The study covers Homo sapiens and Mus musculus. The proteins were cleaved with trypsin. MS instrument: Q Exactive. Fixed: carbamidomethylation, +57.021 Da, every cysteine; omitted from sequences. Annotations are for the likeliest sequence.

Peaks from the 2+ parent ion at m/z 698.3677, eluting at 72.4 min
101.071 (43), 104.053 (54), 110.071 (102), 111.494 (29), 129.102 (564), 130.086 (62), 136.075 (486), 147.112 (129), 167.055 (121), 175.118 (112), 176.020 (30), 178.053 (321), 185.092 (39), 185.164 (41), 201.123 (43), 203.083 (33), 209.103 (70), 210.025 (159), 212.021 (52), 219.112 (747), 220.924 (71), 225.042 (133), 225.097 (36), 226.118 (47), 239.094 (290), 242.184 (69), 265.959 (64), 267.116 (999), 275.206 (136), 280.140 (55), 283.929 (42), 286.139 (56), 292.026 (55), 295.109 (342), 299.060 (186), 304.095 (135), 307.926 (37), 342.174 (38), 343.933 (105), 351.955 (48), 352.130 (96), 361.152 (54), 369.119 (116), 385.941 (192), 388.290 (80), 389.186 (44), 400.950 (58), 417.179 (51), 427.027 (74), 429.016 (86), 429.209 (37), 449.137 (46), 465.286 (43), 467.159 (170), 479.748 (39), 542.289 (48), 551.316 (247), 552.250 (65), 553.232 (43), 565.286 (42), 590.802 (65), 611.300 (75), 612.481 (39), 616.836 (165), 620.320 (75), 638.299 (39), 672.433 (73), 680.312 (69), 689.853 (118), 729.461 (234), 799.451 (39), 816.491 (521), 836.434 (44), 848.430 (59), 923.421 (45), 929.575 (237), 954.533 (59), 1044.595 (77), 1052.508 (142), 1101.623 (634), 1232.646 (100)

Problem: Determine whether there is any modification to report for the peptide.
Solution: Negative.

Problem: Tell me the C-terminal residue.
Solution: The residue is lysine (K).

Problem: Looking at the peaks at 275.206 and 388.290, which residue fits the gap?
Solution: The peaks are 113.084 apart, matching leucine or isoleucine (L/I) with residue mass 113.084.

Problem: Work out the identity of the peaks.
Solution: 147.112 = y1 +K, 275.206 = y2 +K, 388.290 = y3 +L, 672.433 = y6 +GQV, 729.461 = y7 +G, 816.491 = y8 +S, 929.575 = y9 +L, 465.286 = y9++, 1044.595 = y10 +D, 1101.623 = y11 +G, 551.316 = y11++, 1232.646 = y12 +M, 616.836 = y12++, 295.109 = b2 +YM, 352.130 = b3 +G, 467.159 = b4 +D, 129.102 = y1-H2O, 130.086 = y1-NH3, 267.116 = a2, 689.853 = p-NH3++, 201.123 = int LS, 242.184 = int LK, 286.139 = int GDL, 304.095 = int MGD, 342.174 = int GGQV, 417.179 = int MGDL, 101.071 = imm Q, 104.053 = imm M, 136.075 = imm Y

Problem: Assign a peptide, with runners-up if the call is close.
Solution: YMGDLSGGQVLKK - confident, 99%